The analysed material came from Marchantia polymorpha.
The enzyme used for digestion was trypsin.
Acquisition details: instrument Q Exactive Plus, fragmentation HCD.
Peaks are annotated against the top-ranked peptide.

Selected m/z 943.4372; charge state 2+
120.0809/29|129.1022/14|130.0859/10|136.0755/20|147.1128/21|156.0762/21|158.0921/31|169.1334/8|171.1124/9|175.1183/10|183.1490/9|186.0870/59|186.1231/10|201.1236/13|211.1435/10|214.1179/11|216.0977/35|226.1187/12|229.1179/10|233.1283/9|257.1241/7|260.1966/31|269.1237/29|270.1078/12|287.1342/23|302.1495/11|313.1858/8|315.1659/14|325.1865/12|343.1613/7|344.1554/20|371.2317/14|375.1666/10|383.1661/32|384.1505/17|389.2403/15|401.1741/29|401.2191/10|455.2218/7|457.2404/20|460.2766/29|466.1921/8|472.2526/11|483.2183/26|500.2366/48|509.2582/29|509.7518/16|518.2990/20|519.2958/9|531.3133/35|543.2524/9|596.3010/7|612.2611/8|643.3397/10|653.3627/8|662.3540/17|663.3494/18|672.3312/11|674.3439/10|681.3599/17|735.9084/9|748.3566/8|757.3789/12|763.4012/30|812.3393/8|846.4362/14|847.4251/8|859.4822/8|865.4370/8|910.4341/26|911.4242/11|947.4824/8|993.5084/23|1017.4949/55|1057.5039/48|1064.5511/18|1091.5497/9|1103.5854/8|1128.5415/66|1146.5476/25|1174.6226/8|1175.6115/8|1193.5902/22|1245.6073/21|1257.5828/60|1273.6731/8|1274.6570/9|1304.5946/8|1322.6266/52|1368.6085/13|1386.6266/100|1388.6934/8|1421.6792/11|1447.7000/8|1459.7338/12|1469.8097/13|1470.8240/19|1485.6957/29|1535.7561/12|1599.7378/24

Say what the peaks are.
- 147.1128: y1
- 260.1966: y2
- 389.2403: y3
- 460.2766: y4
- 531.3133: y5
- 662.3540: y6
- 763.4012: y7
- 910.4341: y8
- 1057.5039: y9
- 1128.5415: y10
- 1257.5828: y11
- 1386.6266: y12
- 1485.6957: y13
- 1599.7378: y14
- 186.0870: b2
- 287.1342: b3
- 401.1741: b4
- 129.1022: y1-H2O
- 130.0859: y1-NH3
- 371.2317: y3-H2O
- 846.4362: y8-CH4SO
- 993.5084: y9-CH4SO
- 1193.5902: y11-CH4SO
- 1322.6266: y12-CH4SO
- 1368.6085: y12-H2O
- 269.1237: b3-H2O
- 270.1078: b3-NH3
- 383.1661: b4-H2O
- 384.1505: b4-NH3
- 483.2183: b5-NH3
- 612.2611: b6-NH3
- 812.3393: b8-NH3
- 158.0921: a2
- 186.1231: internal NV-CO
- 201.1236: internal VE-CO
- 214.1179: internal NV
- 216.0977: internal TN
- 229.1179: internal VE
- 315.1659: internal TNV
- 343.1613: internal NVE
- 375.1666: internal TMAA
- 120.0809: imm F

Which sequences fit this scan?
  NATNVEEAFM(ox)TMAAEIK (confidence 99%)

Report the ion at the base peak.
The annotation at m/z 1386.6266 is y12, which stands for the last 12 residues (EEAFMTMAAEIK), charge 1+.